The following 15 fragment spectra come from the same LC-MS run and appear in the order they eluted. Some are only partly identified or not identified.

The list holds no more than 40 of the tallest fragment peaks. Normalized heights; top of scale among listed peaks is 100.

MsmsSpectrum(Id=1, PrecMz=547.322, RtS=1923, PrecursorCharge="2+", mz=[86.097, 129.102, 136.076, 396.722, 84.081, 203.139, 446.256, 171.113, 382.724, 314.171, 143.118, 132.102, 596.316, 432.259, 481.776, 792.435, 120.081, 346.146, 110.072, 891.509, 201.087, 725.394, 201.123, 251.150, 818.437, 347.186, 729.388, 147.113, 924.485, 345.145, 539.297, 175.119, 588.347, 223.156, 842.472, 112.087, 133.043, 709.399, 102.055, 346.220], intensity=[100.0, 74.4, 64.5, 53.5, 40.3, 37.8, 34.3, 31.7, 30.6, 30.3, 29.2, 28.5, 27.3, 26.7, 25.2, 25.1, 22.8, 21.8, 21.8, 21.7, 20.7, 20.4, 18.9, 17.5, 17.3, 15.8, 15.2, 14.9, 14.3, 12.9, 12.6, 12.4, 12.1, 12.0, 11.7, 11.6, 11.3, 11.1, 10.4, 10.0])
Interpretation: KVSPHSGVVAL
How sure: moderate, 65%
Observed mass: 1092.629 Da
Peak identities:
mz,ion
86.097,immonium L/I
396.722,b8²⁺
84.081,immonium K-NH3
203.139,y2
446.256,b9²⁺
132.102,y1
481.776,b10²⁺
792.435,b8
110.072,immonium H
891.509,b9
347.186,b7²⁺

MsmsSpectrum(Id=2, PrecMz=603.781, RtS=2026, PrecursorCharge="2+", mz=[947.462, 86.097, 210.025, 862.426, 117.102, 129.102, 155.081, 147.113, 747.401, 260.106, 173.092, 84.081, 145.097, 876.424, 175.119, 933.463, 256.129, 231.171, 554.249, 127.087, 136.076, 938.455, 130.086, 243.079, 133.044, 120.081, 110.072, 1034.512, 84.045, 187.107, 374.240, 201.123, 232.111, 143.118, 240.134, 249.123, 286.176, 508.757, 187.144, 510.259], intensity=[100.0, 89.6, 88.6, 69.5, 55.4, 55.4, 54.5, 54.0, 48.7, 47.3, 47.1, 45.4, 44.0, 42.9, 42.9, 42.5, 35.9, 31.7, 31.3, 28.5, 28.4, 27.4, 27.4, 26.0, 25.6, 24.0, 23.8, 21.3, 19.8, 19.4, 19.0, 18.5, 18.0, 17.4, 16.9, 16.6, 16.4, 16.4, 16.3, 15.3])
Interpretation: VC(cam)ADC(cam)NLNLK
How sure: strong, 90%
Mods: carbamidomethylation on C2 and carbamidomethylation on C5 | Calculated mass: 1205.5533 Da | Share of listed intensity explained: 38% | Cleavages seen: 5 of 9 | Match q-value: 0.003 | Observed mass: 1205.547 Da
Peak identities:
mz,ion
947.462,y8
86.097,immonium L/I
129.102,y1-H2O
147.113,y1
260.106,b2
84.081,immonium K-NH3
876.424,y7
554.249,y9²⁺
130.086,y1-NH3
133.044,immonium C(cam)
374.240,y3
232.111,a2

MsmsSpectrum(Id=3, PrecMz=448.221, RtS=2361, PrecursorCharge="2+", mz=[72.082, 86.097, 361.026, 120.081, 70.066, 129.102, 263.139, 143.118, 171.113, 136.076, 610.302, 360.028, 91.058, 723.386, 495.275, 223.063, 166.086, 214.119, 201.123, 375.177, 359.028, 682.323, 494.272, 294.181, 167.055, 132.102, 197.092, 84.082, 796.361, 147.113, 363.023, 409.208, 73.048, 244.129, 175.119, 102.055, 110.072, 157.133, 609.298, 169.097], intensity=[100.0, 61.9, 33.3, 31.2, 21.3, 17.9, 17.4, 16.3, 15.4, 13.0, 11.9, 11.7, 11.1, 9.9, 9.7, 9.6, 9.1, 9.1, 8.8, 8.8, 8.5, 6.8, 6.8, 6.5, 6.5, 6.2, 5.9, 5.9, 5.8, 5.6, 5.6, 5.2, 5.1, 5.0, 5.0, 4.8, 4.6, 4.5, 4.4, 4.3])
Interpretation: VNC(cam)LDKF
How sure: moderate, 75%
Observed mass: 894.427 Da
Peak identities:
mz,ion
72.082,immonium V
86.097,immonium L/I
120.081,immonium F
166.086,y1
214.119,b2
682.323,y5
294.181,y2
197.092,b2-NH3
84.082,immonium K-NH3
796.361,y6
409.208,y3
244.129,internal DK

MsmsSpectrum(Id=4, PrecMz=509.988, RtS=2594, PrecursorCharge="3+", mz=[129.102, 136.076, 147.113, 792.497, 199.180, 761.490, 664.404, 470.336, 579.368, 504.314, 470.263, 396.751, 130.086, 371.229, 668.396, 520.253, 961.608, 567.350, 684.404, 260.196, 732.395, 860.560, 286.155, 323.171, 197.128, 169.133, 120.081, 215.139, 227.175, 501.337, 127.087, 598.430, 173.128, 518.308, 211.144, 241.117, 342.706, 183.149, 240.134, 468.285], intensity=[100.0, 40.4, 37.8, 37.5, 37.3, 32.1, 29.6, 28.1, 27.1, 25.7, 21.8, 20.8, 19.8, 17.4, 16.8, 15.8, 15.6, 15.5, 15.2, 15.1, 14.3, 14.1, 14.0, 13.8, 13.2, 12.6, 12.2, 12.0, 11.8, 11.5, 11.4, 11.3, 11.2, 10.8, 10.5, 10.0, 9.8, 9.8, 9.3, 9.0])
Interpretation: KEIPVTVYKPIIK
How sure: very strong, 99%
Mods: none | Calculated mass: 1526.9436 Da | Share of listed intensity explained: 67% | Cleavages seen: 9 of 12 | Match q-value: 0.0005 | Observed mass: 1526.942 Da
Peak identities:
mz,ion
129.102,y1-H2O
136.076,immonium Y
147.113,y1
199.180,internal II-CO
761.490,y6
470.336,y4
579.368,y10²⁺
504.314,precursor-NH3³⁺
130.086,y1-NH3
371.229,b3
668.396,b6
961.608,y8
567.350,b5
260.196,y2
860.560,y7
197.128,internal PV
169.133,internal PV-CO
227.175,internal II
598.430,y5
211.144,internal IP
241.117,b2-NH3
183.149,internal IP-CO
240.134,b2-H2O
468.285,b4

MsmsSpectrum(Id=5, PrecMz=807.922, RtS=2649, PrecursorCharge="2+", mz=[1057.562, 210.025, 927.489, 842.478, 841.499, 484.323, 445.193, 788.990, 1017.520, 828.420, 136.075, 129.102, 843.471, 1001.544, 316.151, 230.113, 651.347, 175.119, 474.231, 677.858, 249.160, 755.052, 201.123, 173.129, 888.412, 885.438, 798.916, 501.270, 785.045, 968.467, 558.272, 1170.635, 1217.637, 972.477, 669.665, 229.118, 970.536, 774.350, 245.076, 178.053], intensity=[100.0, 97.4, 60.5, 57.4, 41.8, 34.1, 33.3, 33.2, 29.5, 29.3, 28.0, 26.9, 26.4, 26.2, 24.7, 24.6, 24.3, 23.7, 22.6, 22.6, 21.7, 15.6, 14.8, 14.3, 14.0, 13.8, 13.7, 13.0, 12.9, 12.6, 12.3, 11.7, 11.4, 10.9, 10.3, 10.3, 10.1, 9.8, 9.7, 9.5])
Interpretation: SLDEISQ(deam)PAQELKR
How sure: strong, 90%
Next best: SLDEISQPAQ(deam)ELKR [very weak, 5%]
Mods: deamidation on Q7 | Calculated mass: 1613.8261 Da | Share of listed intensity explained: 30% | Cleavages seen: 7 of 13 | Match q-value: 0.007 | Observed mass: 1613.829 Da
Peak identities for the first candidate:
mz,ion
1057.562,y9
841.499,y7
445.193,b4
316.151,b3
175.119,y1
201.123,b2
173.129,a2
798.916,precursor-H2O²⁺
558.272,b5
1170.635,y10
970.536,y8
774.350,b7

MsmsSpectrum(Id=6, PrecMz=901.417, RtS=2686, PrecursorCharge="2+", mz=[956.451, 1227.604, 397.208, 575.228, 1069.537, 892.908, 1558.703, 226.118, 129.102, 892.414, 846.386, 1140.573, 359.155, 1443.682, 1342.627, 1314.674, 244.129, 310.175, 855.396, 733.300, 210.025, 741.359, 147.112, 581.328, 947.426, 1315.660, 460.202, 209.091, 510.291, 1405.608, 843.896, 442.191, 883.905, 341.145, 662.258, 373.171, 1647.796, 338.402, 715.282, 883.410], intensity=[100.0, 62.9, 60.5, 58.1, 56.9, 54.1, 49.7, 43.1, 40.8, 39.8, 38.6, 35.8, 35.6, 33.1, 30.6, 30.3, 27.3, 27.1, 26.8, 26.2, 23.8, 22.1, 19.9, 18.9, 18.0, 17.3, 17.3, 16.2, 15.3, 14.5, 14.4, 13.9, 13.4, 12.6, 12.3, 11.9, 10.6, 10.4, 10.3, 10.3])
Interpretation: DKDTDSAITNC(cam)ALSYK
How sure: very strong, 99%
Mods: carbamidomethylation on C11 | Calculated mass: 1800.8200 Da | Share of listed intensity explained: 88% | Cleavages seen: 15 of 15 | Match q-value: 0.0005 | Observed mass: 1800.819 Da
Peak identities:
mz,ion
956.451,y8
1227.604,y11
397.208,y3
575.228,b5
1069.537,y9
892.908,precursor-NH3²⁺
1558.703,y14
226.118,b2-H2O
129.102,y1-H2O
892.414,precursor-H2O²⁺
846.386,b8
1140.573,y10
359.155,b3
1443.682,y13
1342.627,y12
244.129,b2
310.175,y2
855.396,y7
733.300,b7
741.359,y6
147.112,y1
581.328,y5
947.426,b9
460.202,b4
510.291,y4
1405.608,b13
843.896,y15²⁺
442.191,b4-H2O
341.145,b3-H2O
662.258,b6
715.282,b7-H2O

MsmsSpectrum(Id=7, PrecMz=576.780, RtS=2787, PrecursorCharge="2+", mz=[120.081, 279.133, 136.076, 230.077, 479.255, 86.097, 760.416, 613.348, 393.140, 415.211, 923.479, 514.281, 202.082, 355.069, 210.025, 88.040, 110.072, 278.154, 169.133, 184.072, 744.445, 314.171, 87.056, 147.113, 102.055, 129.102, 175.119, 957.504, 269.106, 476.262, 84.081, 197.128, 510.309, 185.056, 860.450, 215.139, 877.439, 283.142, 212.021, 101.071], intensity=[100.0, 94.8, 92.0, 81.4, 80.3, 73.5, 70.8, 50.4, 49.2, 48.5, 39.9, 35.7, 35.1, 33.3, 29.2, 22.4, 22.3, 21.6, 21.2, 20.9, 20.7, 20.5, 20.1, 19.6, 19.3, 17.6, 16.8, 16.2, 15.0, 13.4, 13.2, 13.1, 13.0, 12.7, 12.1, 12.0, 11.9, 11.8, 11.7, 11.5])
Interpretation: NDYFVVHMK
How sure: very strong, 99%
Mods: none | Calculated mass: 1151.5434 Da | Share of listed intensity explained: 57% | Cleavages seen: 7 of 8 | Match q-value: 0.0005 | Observed mass: 1151.545 Da
Peak identities:
mz,ion
120.081,immonium F
136.076,immonium Y
230.077,b2
760.416,y6
613.348,y5
393.140,b3
415.211,y3
923.479,y7
514.281,y4
202.082,a2
88.040,immonium D
110.072,immonium H
278.154,y2
87.056,a1
147.113,y1
129.102,y1-H2O
269.106,internal HM
84.081,immonium K-NH3

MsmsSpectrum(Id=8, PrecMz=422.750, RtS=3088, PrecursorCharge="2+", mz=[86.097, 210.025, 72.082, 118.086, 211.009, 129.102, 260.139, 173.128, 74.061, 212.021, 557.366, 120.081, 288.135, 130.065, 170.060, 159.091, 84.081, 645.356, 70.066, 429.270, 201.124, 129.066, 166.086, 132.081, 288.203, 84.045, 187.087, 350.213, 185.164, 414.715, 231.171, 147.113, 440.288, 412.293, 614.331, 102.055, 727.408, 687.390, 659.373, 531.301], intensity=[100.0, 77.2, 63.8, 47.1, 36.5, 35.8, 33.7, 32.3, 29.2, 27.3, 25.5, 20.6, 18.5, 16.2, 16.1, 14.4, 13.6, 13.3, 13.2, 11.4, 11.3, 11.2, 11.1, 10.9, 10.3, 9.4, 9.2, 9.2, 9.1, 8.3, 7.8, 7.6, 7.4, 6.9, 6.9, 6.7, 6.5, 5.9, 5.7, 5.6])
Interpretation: TWKPTLV
How sure: strong, 85%
Mods: none | Calculated mass: 843.4854 Da | Share of listed intensity explained: 49% | Cleavages seen: 4 of 6 | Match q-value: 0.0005 | Observed mass: 843.485 Da
Peak identities:
mz,ion
86.097,immonium L/I
72.082,immonium V
118.086,y1
260.139,a2
74.061,a1
557.366,y5
288.135,b2
159.091,immonium W
84.081,immonium K-NH3
70.066,immonium P
429.270,y4
231.171,y2
440.288,internal KPTL
614.331,b5
727.408,b6

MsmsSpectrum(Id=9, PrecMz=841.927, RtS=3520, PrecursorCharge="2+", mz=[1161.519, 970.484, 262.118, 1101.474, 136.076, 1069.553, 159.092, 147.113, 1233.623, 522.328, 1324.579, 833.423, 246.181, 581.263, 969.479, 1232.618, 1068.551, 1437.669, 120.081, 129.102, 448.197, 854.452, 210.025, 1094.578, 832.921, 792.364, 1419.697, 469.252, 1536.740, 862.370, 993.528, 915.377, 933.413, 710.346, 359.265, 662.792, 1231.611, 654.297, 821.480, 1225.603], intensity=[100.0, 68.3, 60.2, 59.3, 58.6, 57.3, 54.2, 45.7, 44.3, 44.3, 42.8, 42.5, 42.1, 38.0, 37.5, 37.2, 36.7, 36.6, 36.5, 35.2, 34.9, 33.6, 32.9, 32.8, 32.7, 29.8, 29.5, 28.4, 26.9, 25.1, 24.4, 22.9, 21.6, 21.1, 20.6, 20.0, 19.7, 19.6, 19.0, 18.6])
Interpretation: KGGNTMTGDAIDYLVK
How sure: very strong, 99%
Mods: none | Calculated mass: 1681.8345 Da | Share of listed intensity explained: 49% | Cleavages seen: 9 of 15 | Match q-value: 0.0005 | Observed mass: 1681.839 Da
Peak identities:
mz,ion
1161.519,b12
136.076,immonium Y
147.113,y1
522.328,y4
1324.579,b13
833.423,precursor-NH3²⁺
246.181,y2
581.263,b12²⁺
1437.669,b14
129.102,y1-H2O
1094.578,y10
832.921,precursor-H2O²⁺
1536.740,b15
862.370,b9
993.528,y9
933.413,b10
359.265,y3
662.792,b13²⁺
821.480,y7
1225.603,y11

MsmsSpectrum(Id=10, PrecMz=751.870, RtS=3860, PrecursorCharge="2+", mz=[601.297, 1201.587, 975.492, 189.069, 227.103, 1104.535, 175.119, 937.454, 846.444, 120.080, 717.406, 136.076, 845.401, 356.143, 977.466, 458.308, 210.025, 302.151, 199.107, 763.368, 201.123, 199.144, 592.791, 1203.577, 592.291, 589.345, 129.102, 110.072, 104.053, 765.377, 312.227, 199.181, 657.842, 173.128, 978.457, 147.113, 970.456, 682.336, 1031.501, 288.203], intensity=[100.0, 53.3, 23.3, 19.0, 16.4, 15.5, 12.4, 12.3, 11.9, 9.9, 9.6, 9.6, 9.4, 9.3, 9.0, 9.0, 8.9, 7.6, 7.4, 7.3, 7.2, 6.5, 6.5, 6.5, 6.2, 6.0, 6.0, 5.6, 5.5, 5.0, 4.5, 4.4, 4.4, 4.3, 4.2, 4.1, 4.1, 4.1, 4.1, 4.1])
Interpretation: MGIPEEEQMGLLR
How sure: very strong, 99%
Mods: none | Calculated mass: 1501.7269 Da | Share of listed intensity explained: 71% | Cleavages seen: 10 of 12 | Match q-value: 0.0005 | Observed mass: 1501.725 Da
Peak identities:
mz,ion
601.297,y10²⁺
1201.587,y10
975.492,y8
189.069,b2
227.103,internal PE
1104.535,y9
175.119,y1
846.444,y7
717.406,y6
356.143,internal PEE
458.308,y4
302.151,b3
199.107,internal PE-CO
592.791,y10-H2O²⁺+i
592.291,y10-H2O²⁺
589.345,y5
104.053,immonium M
657.842,y11²⁺
288.203,y2

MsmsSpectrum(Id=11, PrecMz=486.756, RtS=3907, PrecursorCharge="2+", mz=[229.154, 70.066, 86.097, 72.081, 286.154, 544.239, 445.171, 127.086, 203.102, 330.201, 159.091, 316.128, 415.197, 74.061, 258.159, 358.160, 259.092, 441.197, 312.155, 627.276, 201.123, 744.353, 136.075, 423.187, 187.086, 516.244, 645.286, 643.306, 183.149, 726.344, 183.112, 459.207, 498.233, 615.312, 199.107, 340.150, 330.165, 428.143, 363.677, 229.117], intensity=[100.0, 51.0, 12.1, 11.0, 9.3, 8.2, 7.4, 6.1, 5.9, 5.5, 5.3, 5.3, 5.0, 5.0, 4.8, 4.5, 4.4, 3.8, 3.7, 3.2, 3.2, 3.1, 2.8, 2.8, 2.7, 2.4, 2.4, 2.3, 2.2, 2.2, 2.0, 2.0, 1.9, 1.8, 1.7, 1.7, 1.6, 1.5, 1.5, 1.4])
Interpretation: VWEEVTPL
How sure: strong, 95%
Mods: none | Calculated mass: 971.4964 Da | Share of listed intensity explained: 88% | Cleavages seen: 5 of 7 | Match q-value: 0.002 | Observed mass: 971.497 Da
Peak identities:
mz,ion
229.154,y2
70.066,immonium P
86.097,immonium L/I
72.081,immonium V
286.154,b2
544.239,b4
445.171,internal WEE
330.201,y3
159.091,immonium W
316.128,internal WE
415.197,b3
74.061,immonium T
258.159,a2
358.160,internal EEV
259.092,internal EE
312.155,internal EVT-H2O
201.123,internal VT
744.353,b6
516.244,a4
643.306,b5
726.344,b6-H2O
183.112,internal VT-H2O
459.207,internal EEVT
615.312,a5
199.107,internal TP
340.150,internal EEV-H2O
330.165,internal EVT
229.117,internal EV

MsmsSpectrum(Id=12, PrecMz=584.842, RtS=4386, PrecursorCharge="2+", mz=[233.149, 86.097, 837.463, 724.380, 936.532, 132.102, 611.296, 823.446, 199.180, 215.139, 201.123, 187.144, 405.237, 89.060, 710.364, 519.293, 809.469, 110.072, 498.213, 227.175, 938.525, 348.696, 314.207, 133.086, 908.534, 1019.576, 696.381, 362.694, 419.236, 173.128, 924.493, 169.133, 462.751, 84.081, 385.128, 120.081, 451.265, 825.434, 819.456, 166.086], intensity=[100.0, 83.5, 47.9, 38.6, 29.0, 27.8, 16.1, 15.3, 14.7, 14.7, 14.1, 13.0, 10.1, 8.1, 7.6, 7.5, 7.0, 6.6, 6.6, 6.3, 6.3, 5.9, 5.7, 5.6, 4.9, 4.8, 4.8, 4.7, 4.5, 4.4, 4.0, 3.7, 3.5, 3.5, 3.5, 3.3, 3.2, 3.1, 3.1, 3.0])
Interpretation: LLSHC(cam)LLVTL
How sure: very strong, 99%
Mods: carbamidomethylation on C5 | Calculated mass: 1167.6686 Da | Share of listed intensity explained: 84% | Cleavages seen: 8 of 9 | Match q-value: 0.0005 | Observed mass: 1167.669 Da
Peak identities:
mz,ion
233.149,y2
86.097,immonium L/I
837.463,b7
724.380,b6
936.532,b8
132.102,y1
611.296,b5
199.180,a2
215.139,y2-H2O
201.123,internal LS
519.293,b9²⁺
809.469,a7
110.072,immonium H
498.213,internal LSHC(cam)
227.175,b2
314.207,b3
908.534,a8
1019.576,b9-H2O
696.381,a6
362.694,b6²⁺
419.236,b7²⁺
173.128,internal LS-CO
924.493,y8-H2O
462.751,y8-H2O²⁺
385.128,internal SHC(cam)
451.265,b4
819.456,b7-H2O

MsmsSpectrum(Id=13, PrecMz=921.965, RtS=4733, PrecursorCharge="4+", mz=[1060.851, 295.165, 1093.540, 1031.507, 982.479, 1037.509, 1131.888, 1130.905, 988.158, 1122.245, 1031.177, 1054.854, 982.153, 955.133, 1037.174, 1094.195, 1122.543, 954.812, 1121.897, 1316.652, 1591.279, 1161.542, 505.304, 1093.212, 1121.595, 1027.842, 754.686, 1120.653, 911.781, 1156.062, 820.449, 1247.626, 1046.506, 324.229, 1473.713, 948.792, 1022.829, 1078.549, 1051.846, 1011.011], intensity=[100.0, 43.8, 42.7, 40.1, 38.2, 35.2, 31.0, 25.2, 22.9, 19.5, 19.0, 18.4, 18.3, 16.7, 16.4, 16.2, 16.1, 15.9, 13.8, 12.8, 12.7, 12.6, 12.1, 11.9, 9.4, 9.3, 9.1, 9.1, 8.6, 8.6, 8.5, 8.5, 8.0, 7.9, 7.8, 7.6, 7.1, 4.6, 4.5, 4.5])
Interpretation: VMDRPGNYVEPTIVTGLGHDASIAHTETFAPILY
How sure: weak, 60%
Observed mass: 3683.831 Da
Peak identities:
mz,ion
1060.851,b30³⁺
295.165,y2
1093.540,b31³⁺+i
1037.509,b29³⁺+i
1130.905,b32³⁺
988.158,b28³⁺
1037.174,b29³⁺
1161.542,b10
505.304,y4
1093.212,b31³⁺
1247.626,b24²⁺
324.229,internal PIL

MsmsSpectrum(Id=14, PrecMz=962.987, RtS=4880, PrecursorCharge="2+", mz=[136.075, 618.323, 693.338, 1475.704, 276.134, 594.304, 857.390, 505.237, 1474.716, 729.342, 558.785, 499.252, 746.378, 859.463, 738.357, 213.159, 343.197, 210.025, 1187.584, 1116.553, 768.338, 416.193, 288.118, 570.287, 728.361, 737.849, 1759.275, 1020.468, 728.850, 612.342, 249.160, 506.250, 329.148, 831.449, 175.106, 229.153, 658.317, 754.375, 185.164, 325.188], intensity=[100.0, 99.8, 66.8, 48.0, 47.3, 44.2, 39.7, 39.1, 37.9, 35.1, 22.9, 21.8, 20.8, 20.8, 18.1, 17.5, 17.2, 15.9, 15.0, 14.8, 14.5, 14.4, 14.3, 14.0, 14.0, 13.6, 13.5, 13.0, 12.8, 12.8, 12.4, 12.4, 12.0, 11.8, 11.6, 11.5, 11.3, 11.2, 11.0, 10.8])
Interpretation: FQSAAIGALQEASEAYLVG
How sure: very strong, 99%
Mods: none | Calculated mass: 1923.9578 Da | Share of listed intensity explained: 56% | Cleavages seen: 9 of 18 | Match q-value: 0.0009 | Observed mass: 1923.959 Da
Peak identities:
mz,ion
136.075,immonium Y
618.323,b6
276.134,b2
505.237,b5
1474.716,b15
729.342,b8-NH3
746.378,b8
859.463,b9
738.357,y7
213.159,internal LV
343.197,internal SAAI
1187.584,b12
1116.553,b11
416.193,b4-H2O
288.118,internal EAS
728.361,b8-H2O
175.106,y2
658.317,b7-NH3
185.164,internal LV-CO

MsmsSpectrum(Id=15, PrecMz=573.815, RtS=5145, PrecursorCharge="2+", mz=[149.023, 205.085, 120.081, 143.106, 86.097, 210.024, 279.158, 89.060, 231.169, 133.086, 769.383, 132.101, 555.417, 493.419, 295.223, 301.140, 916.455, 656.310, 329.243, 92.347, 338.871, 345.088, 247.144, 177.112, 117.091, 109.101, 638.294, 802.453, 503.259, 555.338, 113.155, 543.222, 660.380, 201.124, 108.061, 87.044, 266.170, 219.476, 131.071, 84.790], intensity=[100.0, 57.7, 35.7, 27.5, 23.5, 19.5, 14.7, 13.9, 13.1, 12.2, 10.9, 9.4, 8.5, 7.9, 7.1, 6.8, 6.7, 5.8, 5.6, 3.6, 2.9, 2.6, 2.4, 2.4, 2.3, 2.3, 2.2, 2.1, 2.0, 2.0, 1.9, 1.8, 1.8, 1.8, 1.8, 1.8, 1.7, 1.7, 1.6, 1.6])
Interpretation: C(cam)GPIDLLFVL
How sure: strong, 85%
Mods: carbamidomethylation on C1 | Calculated mass: 1145.6155 Da | Share of listed intensity explained: 25% | Cleavages seen: 5 of 9 | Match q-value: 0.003 | Observed mass: 1145.615 Da
Peak identities:
mz,ion
120.081,immonium F
86.097,immonium L/I
231.169,y2
769.383,b7
132.101,y1
916.455,b8
656.310,b6
638.294,b6-H2O
543.222,b5

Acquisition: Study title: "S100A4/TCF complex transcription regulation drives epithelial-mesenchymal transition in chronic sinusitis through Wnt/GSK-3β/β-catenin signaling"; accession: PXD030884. Source organism: Homo sapiens. Sample conditions: material: nasal mucosa tissue; clinical group: chronic rhinosinusitis. The enzyme used for digestion was trypsin. The instrument in this experiment was Q Exactive HF; ions were fragmented by HCD.